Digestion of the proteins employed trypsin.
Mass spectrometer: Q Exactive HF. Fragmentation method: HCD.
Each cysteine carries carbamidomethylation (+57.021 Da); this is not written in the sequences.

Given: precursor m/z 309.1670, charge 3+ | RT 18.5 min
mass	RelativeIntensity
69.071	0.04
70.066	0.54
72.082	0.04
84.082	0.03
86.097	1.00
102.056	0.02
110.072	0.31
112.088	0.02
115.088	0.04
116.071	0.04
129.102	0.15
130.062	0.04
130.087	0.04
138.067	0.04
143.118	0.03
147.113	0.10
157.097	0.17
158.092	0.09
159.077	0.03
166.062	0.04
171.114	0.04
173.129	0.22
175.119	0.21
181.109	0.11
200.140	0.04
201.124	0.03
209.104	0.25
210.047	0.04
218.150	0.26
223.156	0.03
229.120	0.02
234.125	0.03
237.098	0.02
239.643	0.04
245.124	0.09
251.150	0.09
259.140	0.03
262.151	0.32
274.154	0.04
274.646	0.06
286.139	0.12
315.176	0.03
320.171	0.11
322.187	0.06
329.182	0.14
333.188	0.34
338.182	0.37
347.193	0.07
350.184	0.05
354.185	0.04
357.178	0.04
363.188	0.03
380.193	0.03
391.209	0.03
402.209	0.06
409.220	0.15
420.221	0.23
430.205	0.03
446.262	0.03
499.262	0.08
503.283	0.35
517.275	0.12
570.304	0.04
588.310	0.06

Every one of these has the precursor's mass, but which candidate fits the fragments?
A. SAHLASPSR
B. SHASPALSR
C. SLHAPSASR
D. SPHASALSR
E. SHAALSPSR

SLHAPSASR, choice C. Matches among the b and y ions: 6 for A, 2 for B, 11 for C, 2 for D and 2 for E.

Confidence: almost certain
Matched peaks: {"y1": 175.12, "y2": 262.15, "y3": 333.19, "y4": 420.22, "y5": 517.28, "y5++": 259.14, "y6": 588.31, "y7++": 363.19, "b2": 201.12, "b3": 338.18, "b4": 409.22, "y1-NH3": 158.09, "y2-NH3": 245.12, "y3-H2O": 315.18, "y4-H2O": 402.21, "y5-H2O": 499.26, "y6-H2O": 570.30, "y7-H2O++": 354.19, "b3-H2O": 320.17, "b4-H2O": 391.21, "a2": 173.13, "SA internal": 159.08, "HA-CO internal": 181.11, "HA internal": 209.10, "LH-CO internal": 223.16, "LH internal": 251.15, "LHA internal": 322.19, "Imm-P": 70.07, "Imm-L/I": 86.10, "Imm-H": 110.07, "Imm-R-NH3": 112.09}